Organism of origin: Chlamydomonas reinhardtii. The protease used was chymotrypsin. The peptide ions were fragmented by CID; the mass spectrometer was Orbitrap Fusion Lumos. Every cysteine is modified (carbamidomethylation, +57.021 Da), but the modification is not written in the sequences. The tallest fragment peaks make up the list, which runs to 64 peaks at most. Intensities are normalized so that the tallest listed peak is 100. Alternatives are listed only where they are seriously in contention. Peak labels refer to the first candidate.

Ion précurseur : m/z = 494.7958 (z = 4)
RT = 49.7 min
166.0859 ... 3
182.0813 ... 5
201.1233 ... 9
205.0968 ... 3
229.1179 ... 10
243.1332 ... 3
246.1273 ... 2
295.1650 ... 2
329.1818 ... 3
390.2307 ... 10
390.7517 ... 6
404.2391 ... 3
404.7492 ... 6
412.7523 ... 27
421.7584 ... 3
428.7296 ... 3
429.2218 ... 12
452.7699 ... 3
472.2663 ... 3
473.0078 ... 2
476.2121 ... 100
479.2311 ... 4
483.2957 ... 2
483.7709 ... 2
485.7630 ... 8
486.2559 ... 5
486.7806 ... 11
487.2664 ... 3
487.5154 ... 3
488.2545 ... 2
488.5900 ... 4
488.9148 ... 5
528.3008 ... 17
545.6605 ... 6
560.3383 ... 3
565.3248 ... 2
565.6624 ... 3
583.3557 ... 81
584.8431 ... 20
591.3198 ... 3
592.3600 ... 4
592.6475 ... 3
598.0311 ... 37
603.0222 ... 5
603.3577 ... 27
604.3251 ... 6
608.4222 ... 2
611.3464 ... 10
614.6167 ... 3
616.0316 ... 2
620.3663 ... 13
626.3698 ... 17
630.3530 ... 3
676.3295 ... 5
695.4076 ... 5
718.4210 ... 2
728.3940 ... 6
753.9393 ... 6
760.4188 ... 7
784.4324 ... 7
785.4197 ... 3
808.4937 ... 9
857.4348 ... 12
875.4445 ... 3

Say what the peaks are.
528.3008 y9++; 584.8431 y10++; 390.2307 y10+++; 718.4210 y13++; 753.9393 y14++; 545.6605 y15+++; 626.3698 y17+++; 229.1179 b2; 695.4076 b7; 808.4937 b8; 404.7492 b8++; 201.1233 a2

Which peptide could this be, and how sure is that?
1) VEIKAPGIIARQSVREPL [99%]

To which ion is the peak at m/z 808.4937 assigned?
What appears at m/z 808.4937 is b8, namely the first 8 residues (VEIKAPGI), charge 1+.

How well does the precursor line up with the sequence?
Taking 494.7967 as the calculated m/z, the error equals -1.9 ppm.